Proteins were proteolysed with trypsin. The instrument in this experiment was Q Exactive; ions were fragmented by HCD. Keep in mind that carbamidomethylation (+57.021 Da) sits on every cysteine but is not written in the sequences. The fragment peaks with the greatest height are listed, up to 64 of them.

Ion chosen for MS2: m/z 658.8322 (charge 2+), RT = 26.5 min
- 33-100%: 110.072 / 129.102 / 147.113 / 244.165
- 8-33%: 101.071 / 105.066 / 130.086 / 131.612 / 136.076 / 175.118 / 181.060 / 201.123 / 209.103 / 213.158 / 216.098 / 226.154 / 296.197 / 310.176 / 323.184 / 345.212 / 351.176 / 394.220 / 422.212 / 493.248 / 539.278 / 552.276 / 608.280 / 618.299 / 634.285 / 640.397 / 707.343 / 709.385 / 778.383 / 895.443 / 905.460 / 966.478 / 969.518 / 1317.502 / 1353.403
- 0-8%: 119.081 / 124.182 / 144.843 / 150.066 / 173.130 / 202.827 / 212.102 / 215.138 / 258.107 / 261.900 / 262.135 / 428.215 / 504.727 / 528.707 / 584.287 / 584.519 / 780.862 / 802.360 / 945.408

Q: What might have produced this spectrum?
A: {"GGVHAADVATQYK": 0.99}

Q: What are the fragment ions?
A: 147.113: y1+ +K, 310.176: y2+ +Y, 539.278: y4+ +TQ, 709.385: y6+ +VA, 895.443: y8+ +AD, 966.478: y9+ +A, 552.276: y10++ +H, 351.176: b4+, 422.212: b5+ +A, 493.248: b6+ +A, 608.280: b7+ +D, 707.343: b8+ +V, 778.383: b9+ +A, 129.102: y1-H2O+, 130.086: y1-NH3+, 323.184: a4+, 394.220: a5+, 209.103: HA internal, 258.107: AAD internal, 101.071: immonium Q, 110.072: immonium H, 136.076: immonium Y

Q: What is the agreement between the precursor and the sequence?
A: Referenced to the computed m/z of 658.8333, the error is -1.7 ppm.